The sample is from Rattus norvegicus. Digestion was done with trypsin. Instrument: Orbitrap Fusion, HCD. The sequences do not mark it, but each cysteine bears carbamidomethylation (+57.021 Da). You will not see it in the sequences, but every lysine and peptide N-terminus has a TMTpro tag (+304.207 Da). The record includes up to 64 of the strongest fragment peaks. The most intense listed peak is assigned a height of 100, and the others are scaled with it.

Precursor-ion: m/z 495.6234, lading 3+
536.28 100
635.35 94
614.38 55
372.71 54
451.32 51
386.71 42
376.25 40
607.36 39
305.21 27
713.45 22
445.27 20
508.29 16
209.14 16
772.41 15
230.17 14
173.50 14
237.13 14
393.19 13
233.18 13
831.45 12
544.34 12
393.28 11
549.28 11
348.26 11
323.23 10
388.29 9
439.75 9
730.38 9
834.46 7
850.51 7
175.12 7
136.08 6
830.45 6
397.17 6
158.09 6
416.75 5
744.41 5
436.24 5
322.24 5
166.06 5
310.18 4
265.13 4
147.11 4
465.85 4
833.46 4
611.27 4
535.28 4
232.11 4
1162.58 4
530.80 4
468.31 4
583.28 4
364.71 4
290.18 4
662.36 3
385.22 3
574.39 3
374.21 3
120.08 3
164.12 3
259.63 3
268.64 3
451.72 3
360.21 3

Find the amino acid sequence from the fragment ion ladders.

Precursor at m/z 495.6234 and 3+, hence neutral mass 1483.848 Da.

Here is the y series, read from the C-terminus and starting from water plus a proton (19.018):
y1 451.32: +432.30 = K(+304.21)
y2 614.38: +163.06 = Y
y3 713.45: +99.07 = V
y4 850.51: +137.06 = H
Interval from the last y ion to the full peptide (MH+): 634.35 = residues left unassigned

Here is the b series, read from the N-terminus and starting from a proton (1.007):
b1 376.25: +375.24 = A with the terminal +304.21
b2 536.28: +160.03 = C(+57.02)
b3 635.35: +99.07 = V
b4 772.41: +137.06 = H
Last b ion to MH+ minus water: 694.44 = residues left unassigned

Result: ACVHVYK, 1483.847 Da (calculated).

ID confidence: very high
What each peak is: 136.08 Y immonium; 209.14 internal VH-CO; 237.13 internal VH; 305.21 cleaved tag; 348.26 a1; 376.25 b1; 386.71 b4(2+); 397.17 internal CVH; 436.24 b5(2+); 451.32 y1; 508.29 a2; 536.28 b2; 607.36 a3; 614.38 y2; 635.35 b3; 713.45 y3; 744.41 a4; 772.41 b4; 850.51 y4